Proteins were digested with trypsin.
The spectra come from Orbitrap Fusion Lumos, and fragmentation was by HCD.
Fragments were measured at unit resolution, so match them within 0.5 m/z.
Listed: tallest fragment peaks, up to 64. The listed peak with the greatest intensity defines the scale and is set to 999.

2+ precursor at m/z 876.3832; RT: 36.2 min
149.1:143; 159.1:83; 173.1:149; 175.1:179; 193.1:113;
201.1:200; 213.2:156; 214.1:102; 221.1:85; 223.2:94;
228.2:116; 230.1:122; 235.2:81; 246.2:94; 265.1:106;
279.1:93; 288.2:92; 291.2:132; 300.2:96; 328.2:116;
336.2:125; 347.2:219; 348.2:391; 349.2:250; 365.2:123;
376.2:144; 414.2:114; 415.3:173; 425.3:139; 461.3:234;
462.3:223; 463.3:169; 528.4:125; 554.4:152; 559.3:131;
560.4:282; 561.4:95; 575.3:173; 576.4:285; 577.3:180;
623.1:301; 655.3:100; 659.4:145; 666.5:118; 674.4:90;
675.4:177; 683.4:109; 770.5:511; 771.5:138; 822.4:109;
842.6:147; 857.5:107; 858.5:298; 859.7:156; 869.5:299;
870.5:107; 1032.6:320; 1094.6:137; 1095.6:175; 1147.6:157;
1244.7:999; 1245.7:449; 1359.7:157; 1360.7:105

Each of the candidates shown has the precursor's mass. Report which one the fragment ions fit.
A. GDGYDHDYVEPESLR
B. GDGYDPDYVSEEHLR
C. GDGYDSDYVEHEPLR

B, that is, GDGYDPDYVSEEHLR. Matched b and y ion counts: 11 for A, 14 for B and 7 for C.

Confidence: almost certain, 99%
Peak labels: b2 173.1 | y1 175.1 | b3 230.1 | y2 288.2 | a4 365.2 | y3 425.3 | y4 554.4 | y10 2+ 623.1 | y5 683.4 | y6 770.5 | y6 M+1 771.5 | y7 869.5 | y7 M+1 870.5 | y8 1032.6 | y9 1147.6 | y10 1244.7 | y10 M+1 1245.7 | y11 1359.7 | y11 M+1 1360.7